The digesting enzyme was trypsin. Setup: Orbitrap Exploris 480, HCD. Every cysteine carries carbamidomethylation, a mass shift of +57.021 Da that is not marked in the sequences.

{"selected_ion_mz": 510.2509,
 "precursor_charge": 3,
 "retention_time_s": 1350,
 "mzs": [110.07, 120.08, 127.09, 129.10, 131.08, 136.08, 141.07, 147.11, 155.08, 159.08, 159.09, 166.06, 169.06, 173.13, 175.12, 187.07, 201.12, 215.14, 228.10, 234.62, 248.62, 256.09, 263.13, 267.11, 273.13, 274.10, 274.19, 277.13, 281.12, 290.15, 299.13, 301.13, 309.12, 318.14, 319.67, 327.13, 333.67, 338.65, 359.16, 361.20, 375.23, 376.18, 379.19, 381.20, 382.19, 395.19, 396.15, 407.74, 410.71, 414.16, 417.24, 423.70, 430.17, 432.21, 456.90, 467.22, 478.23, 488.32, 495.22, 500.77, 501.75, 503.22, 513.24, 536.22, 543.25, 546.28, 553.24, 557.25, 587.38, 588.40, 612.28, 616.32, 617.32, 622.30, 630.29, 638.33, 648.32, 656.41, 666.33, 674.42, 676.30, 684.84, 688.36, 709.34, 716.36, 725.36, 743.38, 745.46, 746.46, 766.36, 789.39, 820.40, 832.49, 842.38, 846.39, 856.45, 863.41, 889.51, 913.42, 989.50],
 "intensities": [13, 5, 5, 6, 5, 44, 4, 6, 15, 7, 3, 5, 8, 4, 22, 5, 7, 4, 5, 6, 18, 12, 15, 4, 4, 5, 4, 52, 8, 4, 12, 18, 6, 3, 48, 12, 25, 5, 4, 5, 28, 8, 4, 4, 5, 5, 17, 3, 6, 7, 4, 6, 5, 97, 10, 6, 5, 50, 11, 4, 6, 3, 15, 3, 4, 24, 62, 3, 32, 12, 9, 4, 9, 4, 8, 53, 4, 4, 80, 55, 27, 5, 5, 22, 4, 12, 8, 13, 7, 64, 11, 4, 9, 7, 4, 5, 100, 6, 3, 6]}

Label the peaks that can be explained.
175.12 = y1 +R, 361.20 = y2 +W, 546.28 = y4 +NA, 709.34 = y5 +Y, 766.36 = y6 +G, 863.41 = y7 +P, 432.21 = y7²⁺, 359.16 = b3 +SRD, 248.62 = b4²⁺ +H, 553.24 = b5 +G, 277.13 = b5²⁺, 666.33 = b6 +L, 333.67 = b6²⁺, 382.19 = b7²⁺ +P, 820.40 = b8 +G, 410.71 = b8²⁺, 846.39 = y7-NH3, 423.70 = y7-NH3²⁺, 536.22 = b5-NH3, 648.32 = b6-H2O, 638.33 = a6, 127.09 = int PG-CO, 155.08 = int PG, 318.14 = int PGY, 503.22 = int PGYNA, 110.07 = imm. H, 136.08 = imm. Y, 159.09 = imm. W

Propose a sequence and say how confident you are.
SRDHGLPGYNAWR
How sure: near certain, 99%
Also possible: none in contention
Apparently also in the isolation window: EGSASVLTVR, 2+, precursor 509.78. Ions: 187.07 = b2, 274.10 = b3, 274.19 = y2, 375.23 = y3, 587.38 = y5, 674.42 = y6, 832.49 = y8, 889.51 = y9